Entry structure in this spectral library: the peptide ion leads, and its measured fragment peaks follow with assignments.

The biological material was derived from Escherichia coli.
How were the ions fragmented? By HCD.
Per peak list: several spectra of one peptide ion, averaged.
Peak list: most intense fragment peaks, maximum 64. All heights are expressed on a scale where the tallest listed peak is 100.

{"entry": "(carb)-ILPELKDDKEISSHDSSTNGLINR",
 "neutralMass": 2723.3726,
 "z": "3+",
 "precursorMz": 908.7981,
 "peaks": {"110.0718": [8, "imm H"], "120.0810": 7, "129.1025": [55, "a1"], "130.0865": 4, "136.0756": 4, "147.1132": 7, "157.0973": [47, "b1"], "175.1192": [13, "y1"], "185.1646": 5, "187.1440": 6, "199.1082": [8, "int(PE-CO)"], "199.1805": [7, "int(LI-CO)"], "215.1391": 4, "227.1024": [21, "int(PE)"], "227.1751": [3, "int(LI)"], "242.1862": [5, "a2"], "270.1813": [11, "b2"], "289.1618": [5, "y2"], "340.1868": [15, "int(LPE)"], "384.2240": 6, "402.2462": [4, "y3"], "448.2218": 11, "468.2818": [4, "int(PELK)"], "572.3515": [5, "y5"], "583.3058": [4, "int(PELKD)"], "607.3004": [11, "y11^2"], "650.8158": [6, "y12^2"], "686.3943": [5, "y6"], "690.3438": 7, "694.3338": [9, "y13^2"], "698.3356": [7, "int(PELKDD)"], "743.7056": 10, "747.8583": 8, "750.8753": [8, "y14^2"], "787.4453": [6, "y7"], "804.4055": 4, "807.0650": 6, "813.0731": 10, "819.0740": [100, "y22^3"], "850.7651": 4, "856.7681": [22, "y23^3"], "874.4749": [10, "y8"], "876.4622": 5, "879.4451": [9, "y16^2"], "894.4625": 10, "902.7838": 4, "903.1192": [14, "precursor-NH3^3"], "936.9561": [8, "y17^2"], "955.4715": 4, "961.5062": [27, "y9"], "994.4686": [15, "y18^2"], "1058.5171": [18, "y19^2"], "1068.5641": 7, "1076.5345": [24, "y10"], "1115.0591": [15, "y20^2"], "1179.5804": [7, "y21^2"], "1210.5911": 3, "1213.5974": [9, "y11"], "1219.0950": [6, "y22-H2O^2"], "1219.5955": [11, "y22-NH3^2"], "1228.1125": [56, "y22^2"], "1300.6160": [5, "y12"], "1387.6646": [11, "y13"], "1494.7086": 3}}
Confidence in the match: 0.99

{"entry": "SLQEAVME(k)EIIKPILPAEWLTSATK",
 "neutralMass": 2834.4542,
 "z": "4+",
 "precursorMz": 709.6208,
 "peaks": {"101.0708": [27, "imm Q"], "102.0549": [10, "imm E"], "104.0527": [10, "imm M"], "110.0711": 11, "120.0810": 25, "129.1023": [41, "y1-H2O"], "130.0656": 5, "130.0863": [9, "y1-NH3"], "136.0762": 8, "141.1029": 7, "143.1178": 14, "147.1131": [21, "y1"], "159.0915": [17, "imm W"], "169.0973": 13, "171.1125": 9, "173.0925": 7, "173.1284": [100, "a2"], "175.1187": 17, "183.1495": 16, "201.1230": [16, "b2"], "203.1218": 8, "213.0879": 6, "215.1398": 5, "230.1142": 5, "241.0834": 7, "242.1514": 9, "248.1609": [11, "y2"], "258.1093": 8, "261.0905": 10, "298.1403": [6, "int(PAE)"], "312.1226": 5, "329.1837": [5, "b3"], "390.1316": 12, "406.2321": [7, "y4"], "507.2778": [17, "y5"], "528.2079": 6, "568.9725": 5, "620.3629": [11, "y6"], "650.2898": 6, "689.3665": 7, "696.3387": [5, "b12-H2O^2"], "705.3353": [11, "b12^2"], "711.3694": 5, "723.8771": 6, "733.3802": 7, "746.6884": 10, "767.3920": 6, "776.3491": 6, "806.4481": [8, "y7"], "835.8843": 5, "851.4344": 5, "853.4673": 5, "866.9573": [5, "b15^2"], "867.4431": 5, "871.4357": 5, "879.9662": 5, "889.4364": 9, "893.4615": 5, "927.9744": 5, "935.4897": [7, "y8"], "984.5277": 7, "1006.5297": [6, "y9"], "1103.5759": [9, "y10"], "1119.5531": 6}}
Confidence in the match: 0.99

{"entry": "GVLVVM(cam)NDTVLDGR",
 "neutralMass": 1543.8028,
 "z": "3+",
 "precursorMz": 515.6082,
 "peaks": {"101.0712": 3, "110.0716": 5, "120.0809": 8, "129.0550": 2, "129.1023": [100, "a2"], "130.0864": 5, "136.0756": 5, "147.1127": 16, "157.0971": [37, "b2"], "158.0908": [3, "y1-NH3"], "171.1495": 3, "175.1191": [6, "y1"], "183.1127": [12, "int(TV-H2O)"], "185.1290": 2, "185.1647": 19, "200.1391": 5, "201.1233": [2, "int(TV)"], "215.1136": [3, "y2-NH3"], "225.1601": 2, "228.1710": 2, "230.6292": [3, "y4^2"], "232.1402": [48, "y2"], "242.1862": [6, "a3"], "246.1812": 3, "253.0937": 4, "256.1653": 76, "260.1966": 43, "270.1809": [7, "b3"], "299.2071": 3, "335.6867": 4, "341.2550": [3, "a4"], "347.1671": [14, "y3"], "359.2649": 16, "369.2492": [11, "b4"], "409.2192": 2, "412.1837": 4, "412.2916": 6, "435.1537": 3, "460.2510": [23, "y4"], "472.3491": 48, "478.2336": 2, "486.7405": 4, "498.3284": 9, "513.2282": 2, "527.2692": 2, "527.7648": 3, "536.2747": 24, "559.3209": [9, "y5"], "585.8089": 10, "624.3345": 3, "633.8402": 3, "642.3513": [11, "y6-H2O"], "660.3679": [14, "y6"], "680.3755": 3, "725.3866": 3, "775.3953": [3, "y7"], "855.3835": 5, "872.4137": [4, "y8-NH3"], "881.4732": 4, "889.4342": [5, "y8"], "955.4486": 5, "972.4762": 3, "1000.4637": 2, "1071.5415": 8}}
Confidence in the match: 0.99

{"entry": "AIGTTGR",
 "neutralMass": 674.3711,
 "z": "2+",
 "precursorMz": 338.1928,
 "peaks": {"100.0510": 1, "101.0713": 1, "104.0533": 2, "110.0717": 4, "112.0872": [4, "imm R-NH3"], "113.0712": 2, "114.0916": 1, "115.0869": 4, "116.0708": 3, "129.1024": 2, "130.0864": 1, "131.0815": 1, "136.0757": 6, "141.0659": 1, "141.1023": 1, "147.1129": 1, "157.1083": [2, "y1-H2O"], "157.1336": [87, "a2"], "158.0924": [11, "y1-NH3"], "172.1079": 2, "173.1286": 2, "175.1190": [21, "y1"], "185.1285": [10, "b2"], "187.1078": 2, "197.1285": 2, "198.0873": 1, "206.0923": 3, "215.1142": [6, "y2-NH3"], "215.1376": 2, "232.1405": [3, "y2"], "233.1270": 1, "237.1266": [2, "y5-H2O^2"], "242.1136": 4, "247.6452": 2, "256.6500": 2, "272.1350": 1, "293.6688": [1, "y6-H2O^2"], "298.1501": 2, "299.1339": 2, "303.1453": 1, "303.6531": 3, "307.6662": 3, "316.1617": [7, "y3-NH3"], "321.1552": 4, "333.1878": [5, "y3"], "346.1831": 2, "375.2353": 2, "390.2090": 1, "412.1935": 2, "417.2126": [2, "y4-NH3"], "429.2199": 1, "433.2030": 2, "434.2371": [5, "y4"], "438.2090": 1, "447.2310": 5, "456.2199": 2, "473.2466": [15, "y5-H2O"], "474.2369": 7, "475.2343": 1, "491.2571": [100, "y5"], "509.2473": 6, "545.2790": 1, "604.3397": [2, "y6"], "606.2992": 1}}
Confidence in the match: 0.99